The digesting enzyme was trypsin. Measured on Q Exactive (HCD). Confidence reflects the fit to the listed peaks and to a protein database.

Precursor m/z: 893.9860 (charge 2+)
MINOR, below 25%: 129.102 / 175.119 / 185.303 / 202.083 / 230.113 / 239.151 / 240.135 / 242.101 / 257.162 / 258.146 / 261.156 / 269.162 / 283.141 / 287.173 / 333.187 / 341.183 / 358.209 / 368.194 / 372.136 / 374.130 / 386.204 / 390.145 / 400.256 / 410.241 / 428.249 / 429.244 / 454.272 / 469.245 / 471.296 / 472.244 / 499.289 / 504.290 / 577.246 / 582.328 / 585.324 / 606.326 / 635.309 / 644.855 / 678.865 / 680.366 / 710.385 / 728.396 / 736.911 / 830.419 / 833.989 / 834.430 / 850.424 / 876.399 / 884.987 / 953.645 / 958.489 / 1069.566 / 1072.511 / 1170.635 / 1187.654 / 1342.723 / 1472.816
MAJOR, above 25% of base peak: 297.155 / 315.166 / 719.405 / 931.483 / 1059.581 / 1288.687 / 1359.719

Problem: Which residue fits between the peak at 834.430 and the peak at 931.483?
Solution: Observed 97.053, residue mass 97.053, matched to proline (P).

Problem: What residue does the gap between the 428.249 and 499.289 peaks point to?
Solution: With a residue mass of 71.037, alanine (A) matches the gap of 71.040.

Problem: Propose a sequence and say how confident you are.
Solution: GGSIIATQKPDITTAASR
Match probability: 0.99
Lower-ranked matches: n/a

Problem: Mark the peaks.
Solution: y1 = 175.119; y3 = 333.187; y6 = 606.326; y7 = 719.405; y8 = 834.430; y9 = 931.483; y10 = 1059.581; y11 = 1187.654; y12 = 1288.687; y12^2+ = 644.855; y13 = 1359.719; y13^2+ = 680.366; y14 = 1472.816; y14^2+ = 736.911; b3 = 202.083; b4 = 315.166; b5 = 428.249; b6 = 499.289; b8 = 728.396; y11-H2O^2+ = 585.324; b4-H2O = 297.155; b5-H2O = 410.241; b7-H2O = 582.328; b8-H2O = 710.385; a4 = 287.173; a5 = 400.256; a6 = 471.296; parent-H2O^2+ = 884.987; internal-TQ = 230.113; internal-GSI-H2O = 240.135; internal-QK = 257.162; internal-GSI = 258.146; internal-KPD = 341.183; internal-TQK = 358.209; internal-ATQK = 429.244; internal-QKPD = 469.245

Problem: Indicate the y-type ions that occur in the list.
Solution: y1, y3, y6, y7, y8, y9, y10, y11, y12, y13 and y14.

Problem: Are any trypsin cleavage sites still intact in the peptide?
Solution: There are none.